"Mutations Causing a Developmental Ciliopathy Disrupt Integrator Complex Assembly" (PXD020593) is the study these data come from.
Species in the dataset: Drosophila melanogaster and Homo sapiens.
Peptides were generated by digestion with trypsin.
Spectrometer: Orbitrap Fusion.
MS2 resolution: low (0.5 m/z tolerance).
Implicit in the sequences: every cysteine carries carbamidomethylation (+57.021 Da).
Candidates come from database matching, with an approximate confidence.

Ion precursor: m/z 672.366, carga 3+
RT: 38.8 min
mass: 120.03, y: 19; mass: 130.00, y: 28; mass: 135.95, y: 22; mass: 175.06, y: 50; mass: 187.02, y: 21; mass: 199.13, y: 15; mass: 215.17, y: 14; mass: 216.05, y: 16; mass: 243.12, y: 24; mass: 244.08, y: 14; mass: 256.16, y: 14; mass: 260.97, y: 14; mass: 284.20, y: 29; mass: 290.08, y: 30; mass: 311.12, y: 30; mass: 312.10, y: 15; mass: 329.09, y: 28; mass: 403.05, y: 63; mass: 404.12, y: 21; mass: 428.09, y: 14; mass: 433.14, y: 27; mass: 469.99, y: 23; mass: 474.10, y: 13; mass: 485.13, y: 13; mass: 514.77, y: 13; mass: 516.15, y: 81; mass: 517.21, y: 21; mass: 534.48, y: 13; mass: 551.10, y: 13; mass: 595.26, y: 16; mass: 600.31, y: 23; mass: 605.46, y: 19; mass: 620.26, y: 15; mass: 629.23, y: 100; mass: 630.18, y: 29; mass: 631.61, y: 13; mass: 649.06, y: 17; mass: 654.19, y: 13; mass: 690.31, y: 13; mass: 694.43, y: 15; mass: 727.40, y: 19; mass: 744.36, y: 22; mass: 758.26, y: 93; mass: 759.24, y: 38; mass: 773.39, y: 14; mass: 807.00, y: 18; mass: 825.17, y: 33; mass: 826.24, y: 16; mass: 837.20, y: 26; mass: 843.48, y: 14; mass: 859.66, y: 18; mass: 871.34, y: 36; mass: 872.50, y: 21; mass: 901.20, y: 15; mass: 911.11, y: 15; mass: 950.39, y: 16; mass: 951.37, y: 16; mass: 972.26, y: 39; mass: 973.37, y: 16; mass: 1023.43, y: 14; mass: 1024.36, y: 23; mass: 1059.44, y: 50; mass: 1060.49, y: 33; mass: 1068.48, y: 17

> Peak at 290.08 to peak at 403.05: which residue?
The interval measures 112.97 and matches leucine or isoleucine (L/I), residue mass 113.08.

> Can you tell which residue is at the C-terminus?
The residue is arginine (R).

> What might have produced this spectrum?
QSIPWGSSLSTLELLLDR [almost certain]

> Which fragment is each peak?
y(1) (175.06) | b(2) (216.05) | y(2) (290.08) | b(3) (329.09) | y(3) (403.05) | y(3) iso1 (404.12) | y(4) (516.15) | y(4) iso1 (517.21) | b(12)-H2O++ (620.26) | y(5) (629.23) | y(6) (758.26) | y(6) iso1 (759.24) | b(15)++ (807.00) | b(8)-H2O (825.17) | y(7) (871.34) | y(7) iso1 (872.50) | y(8) (972.26) | y(8) iso1 (973.37) | y(9) (1059.44) | y(9) iso1 (1060.49)

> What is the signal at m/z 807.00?
The identity of the m/z 807.00 peak is b(15)++: the first 15 residues (QSIPWGSSLSTLELL), charge 2+.

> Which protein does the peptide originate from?
Cleavage and polyadenylation specificity factor 73 (Cpsf73, Q9VE51, Drosophila melanogaster), residues 521 to 538.

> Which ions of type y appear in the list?
y1, y2, y3, y4, y5, y6, y7, y8 and y9.

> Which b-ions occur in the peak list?
b2, b3 and b15.